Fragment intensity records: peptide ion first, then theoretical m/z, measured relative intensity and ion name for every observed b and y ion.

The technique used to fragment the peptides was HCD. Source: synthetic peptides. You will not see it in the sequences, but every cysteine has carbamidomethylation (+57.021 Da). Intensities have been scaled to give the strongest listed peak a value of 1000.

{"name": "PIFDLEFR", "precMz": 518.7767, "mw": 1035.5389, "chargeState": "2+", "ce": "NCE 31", "mz": [175.119,211.144,322.187,358.213,451.230,473.239,564.314,679.341,826.409,939.493], "intensity": [30,240,120,20,30,40,180,160,1000,210], "label": ["y1","b2","y2","b3","y3","b4","y4","y5","y6","y7"]}

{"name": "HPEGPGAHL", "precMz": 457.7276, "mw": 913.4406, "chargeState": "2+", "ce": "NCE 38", "mz": [132.102,235.119,269.161,323.651,340.198,389.198,397.219,494.272,551.294,575.257,646.294,680.336,777.389], "intensity": [20,800,1000,50,130,80,40,280,490,110,640,160,290], "label": ["y1","b2","y2","b7(2+)","y3","y8(2+)","y4","y5","y6","b6","b7","y7","y8"]}

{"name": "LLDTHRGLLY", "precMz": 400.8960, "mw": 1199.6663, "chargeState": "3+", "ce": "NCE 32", "mz": [182.081,227.175,295.165,342.202,368.709,379.719,397.219,430.243,453.761,487.756,544.298,621.372,736.410,758.431,793.432,859.478,906.516,974.505], "intensity": [1000,180,180,50,40,100,670,150,240,110,110,150,20,200,660,220,190,170], "label": ["y1","b2","y2","b3","b6(2+)","y6(2+)","b7(2+)","y7(2+)","b8(2+)","y8(2+)","y9(2+)","y5","b6","y6","b7","y7","b8","y8"]}

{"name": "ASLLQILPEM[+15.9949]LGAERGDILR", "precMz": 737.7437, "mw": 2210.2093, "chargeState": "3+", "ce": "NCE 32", "mz": [159.076,175.119,272.160,288.203,385.245,401.287,493.773,513.303,550.315,573.336,623.832,626.387,688.354,729.437,736.880,739.471,793.422,849.964,905.972,913.993,970.535,986.538], "intensity": [40,120,340,10,160,230,10,100,10,30,60,80,20,20,1000,10,790,650,170,510,170,10], "label": ["b2","y1","b3","y2","b4","y3","y9(2+)","b5","y10(2+)","y5","y11(2+)","b6","y12(2+)","y6","y13(2+)","b7","y14(2+)","y15(2+)","b17(2+)","y16(2+)","y17(2+)","y9"]}

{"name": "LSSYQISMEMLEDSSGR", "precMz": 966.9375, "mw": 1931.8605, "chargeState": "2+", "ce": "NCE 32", "mz": [175.119,201.123,232.140,288.155,319.172,406.204,521.231,579.277,650.274,692.361,763.358,779.393,894.399,1023.441,1154.482,1241.514,1354.598,1482.656,1645.720,1732.752], "intensity": [80,40,30,30,30,210,110,90,110,20,110,10,180,220,270,1000,480,200,30,20], "label": ["y1","b2","y2","b3","y3","y4","y5","b5","y6","b6","y7","b7","y8","y9","y10","y11","y12","y13","y14","y15"]}

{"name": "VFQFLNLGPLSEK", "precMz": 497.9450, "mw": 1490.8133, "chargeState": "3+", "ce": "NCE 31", "mz": [147.113,247.144,287.166,315.676,363.187,375.203,476.271,522.271,559.316,573.324,630.346,635.355,743.430,749.398,857.473,862.482,970.557], "intensity": [220,260,890,170,250,780,130,450,90,1000,740,230,180,390,170,30,50], "label": ["y1","b2","y5(2+)","y6(2+)","y3","b3","y4","b4","y10(2+)","y5","y6","b5","y7","b6","y8","b7","y9"]}

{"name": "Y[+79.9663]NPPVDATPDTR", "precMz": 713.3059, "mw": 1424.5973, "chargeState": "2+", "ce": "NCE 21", "mz": [276.167,358.080,455.133,488.246,534.770,589.294,651.254,660.331,775.358,837.318,938.366,971.479,1068.532], "intensity": [30,70,10,70,1000,40,10,20,40,20,30,70,40], "label": ["y2","b2","b3","y4","y10(2+)","y5","b5","y6","y7","b7","b8","y9","y10"]}

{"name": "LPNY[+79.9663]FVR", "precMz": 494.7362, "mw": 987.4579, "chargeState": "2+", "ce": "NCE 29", "mz": [175.119,211.144,389.668,421.256,438.194,664.285,778.328,875.381], "intensity": [30,10,10,20,1000,40,180,140], "label": ["y1","b2","y5(2+)","y3","y6(2+)","y4","y5","y6"]}